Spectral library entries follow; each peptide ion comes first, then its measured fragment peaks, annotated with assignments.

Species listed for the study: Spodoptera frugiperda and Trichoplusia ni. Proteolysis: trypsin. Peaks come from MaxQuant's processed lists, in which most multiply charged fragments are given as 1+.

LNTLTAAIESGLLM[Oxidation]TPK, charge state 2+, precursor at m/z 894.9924
x:120.081 I:36
x:129.102 I:14 annotation:y1-H2O
x:130.086 I:14 annotation:y1-NH3
x:136.076 I:12
x:147.113 I:32 annotation:y1
x:169.134 I:12
x:177.103 I:18
x:180.102 I:18
x:187.144 I:10
x:190.053 I:100
x:197.128 I:17
x:198.088 I:9
x:215.139 I:22
x:216.098 I:17
x:225.123 I:13
x:228.134 I:47 annotation:b2
x:231.113 I:11
x:243.134 I:29
x:244.132 I:10 annotation:int TAA
x:244.165 I:21 annotation:y2
x:249.124 I:19
x:255.098 I:16
x:260.197 I:17
x:261.126 I:20
x:262.141 I:19
x:297.094 I:27
x:311.171 I:41 annotation:b3-H2O
x:312.152 I:14 annotation:b3-NH3
x:319.095 I:80
x:329.145 I:10
x:329.182 I:52 annotation:b3
x:345.213 I:19 annotation:y3
x:354.165 I:15
x:356.217 I:14
x:372.177 I:42
x:410.177 I:20
x:438.171 I:12
x:440.251 I:11
x:458.263 I:28
x:460.277 I:21
x:466.165 I:42
x:467.246 I:12
x:485.259 I:16
x:492.253 I:12 annotation:y4
x:571.307 I:14
x:588.337 I:14
x:605.333 I:13 annotation:y5
x:775.435 I:15 annotation:y7
x:798.474 I:15 annotation:b8
x:862.472 I:21 annotation:y8
x:916.477 I:11
x:927.516 I:23 annotation:b9
x:991.512 I:20 annotation:y9
x:1040.598 I:19 annotation:y10-CH4SO
x:1079.534 I:18
x:1104.593 I:15 annotation:y10
x:1111.637 I:18 annotation:y11-CH4SO
x:1175.637 I:22 annotation:y11
x:1208.577 I:14
x:1246.670 I:16 annotation:y12
x:1283.715 I:24 annotation:y13-CH4SO
x:1298.679 I:9
x:1330.457 I:22
x:1347.717 I:12 annotation:y13
Reliability: 0.99

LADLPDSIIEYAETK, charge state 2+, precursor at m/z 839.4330
x:120.081 I:2
x:129.102 I:3 annotation:y1-H2O
x:130.086 I:2 annotation:y1-NH3
x:133.043 I:2
x:136.076 I:2 annotation:imm. Y
x:147.113 I:3 annotation:y1
x:157.134 I:14 annotation:a2
x:175.119 I:2
x:183.149 I:2 annotation:int LP-CO
x:185.093 I:2 annotation:int PD-CO
x:185.128 I:22 annotation:b2
x:199.180 I:1
x:200.139 I:6
x:201.123 I:11 annotation:int SI
x:211.144 I:1 annotation:int LP
x:213.087 I:7 annotation:int PD
x:218.059 I:3
x:228.135 I:3
x:228.170 I:4
x:229.118 I:2 annotation:int DL
x:243.134 I:2 annotation:int IE
x:248.161 I:8 annotation:y2
x:253.191 I:2
x:272.161 I:2 annotation:a3
x:282.108 I:4 annotation:int PDS-H2O
x:300.121 I:11 annotation:int PDS
x:300.155 I:100 annotation:b3
x:316.146 I:2
x:331.143 I:3
x:359.192 I:4 annotation:y3-H2O
x:364.150 I:2 annotation:int EYA
x:367.197 I:3
x:377.203 I:3 annotation:y3
x:385.206 I:4
x:385.246 I:9
x:395.192 I:7
x:397.207 I:2 annotation:int ADLP
x:406.197 I:2 annotation:int IEY
x:413.200 I:7 annotation:int LPDS
x:445.187 I:2
x:448.240 I:7 annotation:y4
x:477.234 I:2 annotation:int IEYA
x:498.292 I:3
x:508.277 I:2
x:526.288 I:5 annotation:int PDSII
x:611.303 I:13 annotation:y5
x:637.318 I:2
x:655.329 I:5 annotation:int PDSIIE
x:722.334 I:2 annotation:y6-H2O
x:740.345 I:11 annotation:y6
x:818.393 I:4
x:825.448 I:3
x:853.429 I:13 annotation:y7
x:871.421 I:2
x:889.430 I:2
x:912.483 I:2
x:966.515 I:3 annotation:y8
x:1018.478 I:3
x:1053.546 I:8 annotation:y9
x:1122.620 I:8
x:1168.575 I:6 annotation:y10
x:1247.609 I:2
x:1247.618 I:3 annotation:y11-H2O
x:1265.625 I:36 annotation:y11
Reliability: 0.99

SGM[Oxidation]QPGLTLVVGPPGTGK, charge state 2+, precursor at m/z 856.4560
x:120.081 I:19
x:129.066 I:7
x:129.102 I:8 annotation:y1-H2O
x:136.076 I:36
x:147.113 I:7 annotation:y1
x:155.081 I:14
x:157.061 I:12
x:165.069 I:18
x:174.087 I:19
x:184.072 I:10
x:185.056 I:9
x:202.082 I:60
x:204.134 I:8 annotation:y2
x:212.103 I:16
x:217.133 I:13
x:223.107 I:11
x:228.098 I:9 annotation:b3-CH4SO
x:245.126 I:11
x:253.093 I:22
x:254.076 I:12
x:268.164 I:10 annotation:int PGL
x:271.104 I:47
x:276.101 I:29
x:283.143 I:9
x:289.113 I:12
x:292.095 I:44 annotation:b3
x:309.122 I:52
x:326.147 I:15
x:326.207 I:8
x:333.122 I:8 annotation:int GM[Oxidation]Q
x:351.202 I:15 annotation:int VGPP
x:356.156 I:17 annotation:b4-CH4SO
x:369.212 I:9 annotation:int PGLT
x:410.205 I:9 annotation:int PPGTG
x:420.153 I:16 annotation:b4
x:425.217 I:7
x:428.214 I:11
x:434.165 I:12
x:459.257 I:20 annotation:y5
x:464.289 I:6
x:482.297 I:12 annotation:int PGLTL
x:538.299 I:12 annotation:y6-H2O
x:556.308 I:83 annotation:y6
x:571.321 I:15
x:581.299 I:11
x:581.367 I:7 annotation:int PGLTLV
x:595.319 I:14 annotation:y7-H2O
x:613.329 I:100 annotation:y7
x:712.397 I:43 annotation:y8
x:754.350 I:9
x:811.466 I:19 annotation:y9
x:821.430 I:8
x:849.422 I:43
x:867.435 I:19
x:924.551 I:14 annotation:y10
x:1013.503 I:10
x:1025.598 I:17 annotation:y11
x:1094.556 I:6
x:1112.572 I:10
x:1122.558 I:17
x:1242.631 I:7
x:1259.639 I:8
x:1292.756 I:45 annotation:y14
x:1402.804 I:9 annotation:y15-H2O
Reliability: 0.99

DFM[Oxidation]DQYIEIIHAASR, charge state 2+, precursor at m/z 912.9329
x:110.072 I:16 annotation:imm. H
x:120.081 I:26 annotation:imm. F
x:129.102 I:8
x:136.076 I:26 annotation:imm. Y
x:147.113 I:7
x:173.128 I:6
x:175.119 I:31 annotation:y1
x:196.144 I:8
x:197.128 I:13
x:199.071 I:6
x:201.123 I:8
x:209.103 I:6 annotation:int HA
x:214.086 I:8
x:214.155 I:23
x:224.139 I:12
x:235.107 I:35 annotation:a2
x:242.150 I:19
x:243.132 I:6 annotation:int IE
x:244.092 I:12 annotation:int DQ
x:262.121 I:8
x:262.151 I:13 annotation:y2
x:263.070 I:28 annotation:int M[Oxidation]D
x:263.103 I:26 annotation:b2
x:280.096 I:11
x:288.202 I:6
x:327.130 I:12
x:333.188 I:24 annotation:y3
x:346.140 I:15 annotation:b3-CH4SO
x:355.234 I:10
x:359.203 I:16
x:391.126 I:30 annotation:int M[Oxidation]DQ
x:404.225 I:39 annotation:y4
x:407.154 I:6 annotation:int DQY
x:408.191 I:6
x:410.138 I:36 annotation:b3
x:521.272 I:8
x:524.255 I:6 annotation:y5-NH3
x:525.166 I:12 annotation:b4
x:541.284 I:74 annotation:y5
x:542.193 I:11
x:589.224 I:7 annotation:b5-CH4SO
x:602.326 I:10
x:653.224 I:11 annotation:b5
x:654.368 I:52 annotation:y6
x:731.368 I:8
x:752.285 I:8 annotation:b6-CH4SO
x:767.451 I:43 annotation:y7
x:816.284 I:12 annotation:b6
x:879.473 I:8 annotation:y8-NH3
x:896.495 I:100 annotation:y8
x:945.503 I:7
x:1009.578 I:91 annotation:y9
x:1092.573 I:7
x:1161.571 I:12
x:1172.644 I:78 annotation:y10
x:1193.623 I:14
x:1212.641 I:9
x:1282.687 I:7 annotation:y11-H2O
x:1283.677 I:8 annotation:y11-NH3
x:1300.701 I:21 annotation:y11
x:1308.648 I:13
x:1415.724 I:33 annotation:y12
x:1471.706 I:23
x:1584.786 I:7
Reliability: 0.99

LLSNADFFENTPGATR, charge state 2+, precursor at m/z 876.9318
x:120.081 I:20 annotation:imm. F
x:157.061 I:6
x:158.092 I:6 annotation:y1-NH3
x:175.119 I:23 annotation:y1
x:183.113 I:5 annotation:int LS-H2O
x:185.056 I:5
x:186.087 I:15 annotation:int NA
x:199.180 I:100 annotation:a2
x:201.123 I:8 annotation:int LS
x:202.082 I:41 annotation:int SN
x:216.098 I:8 annotation:int NT
x:226.082 I:7 annotation:int EN-H2O
x:227.175 I:54 annotation:b2
x:229.118 I:6
x:244.093 I:11 annotation:int EN
x:256.093 I:5
x:273.119 I:27 annotation:int SNA
x:276.166 I:13 annotation:y2
x:296.196 I:6 annotation:b3-H2O
x:301.114 I:9 annotation:int NAD
x:314.207 I:9 annotation:b3
x:315.166 I:7 annotation:int LSN
x:341.181 I:7
x:341.219 I:10
x:351.203 I:9
x:371.119 I:11
x:383.228 I:7
x:386.203 I:13 annotation:int LSNA
x:388.146 I:19 annotation:int SNAD
x:404.225 I:7 annotation:y4
x:411.219 I:9 annotation:b4-NH3
x:414.198 I:12
x:432.245 I:5
x:441.248 I:7
x:454.267 I:7
x:482.262 I:7 annotation:b5-NH3
x:484.256 I:17 annotation:y5-NH3
x:490.194 I:6
x:499.287 I:10 annotation:b5
x:501.279 I:97 annotation:y5
x:527.283 I:6
x:597.287 I:5 annotation:b6-NH3
x:602.325 I:24 annotation:y6
x:689.280 I:8
x:699.345 I:11 annotation:y7-NH3
x:716.367 I:52 annotation:y7
x:760.318 I:10
x:827.400 I:6 annotation:y8-H2O
x:828.388 I:7 annotation:y8-NH3
x:845.410 I:59 annotation:y8
x:873.404 I:5
x:944.439 I:6
x:975.457 I:7 annotation:y9-NH3
x:992.479 I:82 annotation:y9
x:1015.475 I:5
x:1121.526 I:8 annotation:y10-H2O
x:1139.547 I:71 annotation:y10
x:1237.556 I:7 annotation:y11-NH3
x:1254.574 I:63 annotation:y11
x:1284.614 I:15
x:1325.612 I:28 annotation:y12
x:1439.652 I:13 annotation:y13
x:1509.661 I:10 annotation:y14-NH3
x:1526.687 I:38 annotation:y14
Reliability: 0.99